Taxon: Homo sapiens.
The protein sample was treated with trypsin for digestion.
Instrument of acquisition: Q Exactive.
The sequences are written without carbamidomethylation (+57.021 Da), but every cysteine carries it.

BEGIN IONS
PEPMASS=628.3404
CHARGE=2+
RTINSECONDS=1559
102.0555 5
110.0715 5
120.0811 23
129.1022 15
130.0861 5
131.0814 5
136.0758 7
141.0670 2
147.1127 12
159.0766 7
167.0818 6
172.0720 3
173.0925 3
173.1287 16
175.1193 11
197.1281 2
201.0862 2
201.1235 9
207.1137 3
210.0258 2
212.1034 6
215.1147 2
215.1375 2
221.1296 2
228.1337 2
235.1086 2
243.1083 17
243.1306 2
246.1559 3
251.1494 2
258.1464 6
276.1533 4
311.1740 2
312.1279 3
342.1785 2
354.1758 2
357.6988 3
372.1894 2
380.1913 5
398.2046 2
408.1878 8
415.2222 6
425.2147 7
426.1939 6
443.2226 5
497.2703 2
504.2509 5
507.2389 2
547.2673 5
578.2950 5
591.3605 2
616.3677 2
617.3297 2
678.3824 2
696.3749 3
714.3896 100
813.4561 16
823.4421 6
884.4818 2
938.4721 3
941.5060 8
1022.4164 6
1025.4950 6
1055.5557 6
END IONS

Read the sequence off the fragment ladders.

The precursor has m/z 628.3404 and charge 2+, which gives a neutral mass of 1254.666 Da.

y series, read from the C-terminus, starting from water plus a proton (19.018):
y1 175.1193: +156.1015 = R
y2 246.1559: +71.0366 = A
y(n) 504.2509: +258.0950 = maybe E + E
y(n) 617.3297: +113.0788 = L/I
y(n) 714.3896: +97.0599 = P
y(n) 813.4561: +99.0665 = V
y(n) 884.4818: +71.0257 = A
y(n) 941.5060: +57.0242 = G
y(n) 1055.5557: +114.0497 = N
Between the last y ion and the whole peptide (MH+): 200.12 = a gap, perhaps L/I + S, or T + V

b series from the N-terminal end, starting value H+ (1.007):
b2 201.1235: +200.1162 = a gap, perhaps L/I + S, or T + V
b4 372.1894: +171.0659 = a gap, perhaps G + N
b5 443.2226: +71.0332 = A

That gives <200.1162>NGAVPL<258.0950>AR; these steps do not settle the rest. L = Leu or Ile.

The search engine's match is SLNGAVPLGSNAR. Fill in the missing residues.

200.1162 = SL (calculated 200.116)
258.0950 = GSN (calculated 258.096)
Whole peptide: calculated 1254.668 Da, measured 1254.666.

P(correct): 0.99
Annotated peaks:
175.1193 → y1 +R
246.1559 → y2 +A
504.2509 → y5 +GSN
617.3297 → y6 +L
714.3896 → y7 +P
357.6988 → y7++
813.4561 → y8 +V
884.4818 → y9 +A
941.5060 → y10 +G
1055.5557 → y11 +N
201.1235 → b2 +SL
372.1894 → b4 +NG
443.2226 → b5 +A
696.3749 → y7-H2O
354.1758 → b4-H2O
425.2147 → b5-H2O
426.1939 → b5-NH3
173.1287 → a2
172.0720 → internal-NG
197.1281 → internal-VP
228.1337 → internal-LN
243.1083 → internal-NGA
258.1464 → internal-LGS
342.1785 → internal-NGAV